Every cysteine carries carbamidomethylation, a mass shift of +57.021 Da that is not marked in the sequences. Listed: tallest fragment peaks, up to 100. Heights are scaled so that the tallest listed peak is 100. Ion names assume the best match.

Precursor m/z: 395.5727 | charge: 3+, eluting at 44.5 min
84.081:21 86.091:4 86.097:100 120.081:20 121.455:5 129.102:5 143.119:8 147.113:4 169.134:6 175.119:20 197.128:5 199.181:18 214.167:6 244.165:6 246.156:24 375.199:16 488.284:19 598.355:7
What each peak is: 175.119 -> y1, 246.156 -> y2, 375.199 -> y3, 488.284 -> y4, 598.355 -> b6, 84.081 -> Imm-K-NH3, 86.097 -> Imm-L/I
What it could be:
  KADIVAVIEAR: 0.99
PTMs: none
Chemical formula: C52H93N15O16
Precursor error: +3.2 ppm
Matched intensity: 70%
Bonds covered: 5 of 10
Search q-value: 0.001
Stretches of unproven order: K1-A6

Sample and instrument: The sample comes from Microbacterium sp. Recorded for this sample: strain: HG3. Digestion protease: trypsin. Which instrument? Q Exactive HF.